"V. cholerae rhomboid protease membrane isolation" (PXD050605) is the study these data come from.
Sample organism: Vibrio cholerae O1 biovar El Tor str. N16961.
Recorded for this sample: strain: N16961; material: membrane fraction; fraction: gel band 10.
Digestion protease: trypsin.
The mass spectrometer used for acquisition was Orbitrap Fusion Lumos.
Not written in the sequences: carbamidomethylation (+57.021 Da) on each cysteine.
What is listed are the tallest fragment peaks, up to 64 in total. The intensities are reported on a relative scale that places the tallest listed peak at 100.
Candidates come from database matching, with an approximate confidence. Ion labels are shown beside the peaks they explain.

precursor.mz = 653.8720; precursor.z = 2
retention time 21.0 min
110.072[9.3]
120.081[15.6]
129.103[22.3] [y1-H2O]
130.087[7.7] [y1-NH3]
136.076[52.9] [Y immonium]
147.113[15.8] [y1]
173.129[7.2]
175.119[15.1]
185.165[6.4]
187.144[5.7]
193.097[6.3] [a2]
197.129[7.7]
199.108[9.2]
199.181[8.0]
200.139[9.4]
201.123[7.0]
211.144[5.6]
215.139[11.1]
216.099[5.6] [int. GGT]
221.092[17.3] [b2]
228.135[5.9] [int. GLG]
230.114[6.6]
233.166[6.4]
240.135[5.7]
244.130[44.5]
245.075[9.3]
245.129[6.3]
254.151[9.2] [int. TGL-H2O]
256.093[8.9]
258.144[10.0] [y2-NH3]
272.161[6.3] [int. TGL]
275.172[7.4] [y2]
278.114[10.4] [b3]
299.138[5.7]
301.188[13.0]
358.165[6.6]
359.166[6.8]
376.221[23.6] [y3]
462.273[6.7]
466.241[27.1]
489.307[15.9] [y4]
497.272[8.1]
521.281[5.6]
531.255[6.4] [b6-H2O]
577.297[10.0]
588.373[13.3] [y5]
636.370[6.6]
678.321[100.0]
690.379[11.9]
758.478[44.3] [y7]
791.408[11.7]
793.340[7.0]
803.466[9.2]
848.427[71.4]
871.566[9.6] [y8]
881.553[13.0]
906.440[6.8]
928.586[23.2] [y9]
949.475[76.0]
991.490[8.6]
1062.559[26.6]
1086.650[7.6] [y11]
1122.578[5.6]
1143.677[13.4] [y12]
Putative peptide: YGGTGLGLVITQK
Confidence: very strong, 99%
Other candidates: n/a
Modifications: none
Share of listed intensity explained: 34%
Backbone bonds with an ion: 11 of 12
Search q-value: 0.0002
Source protein: histidine kinase (VC_2453, Q9KPC0)
Organism: Vibrio cholerae
Neutral mass: 1305.729 Da
Order not shown by the fragments: G7-L8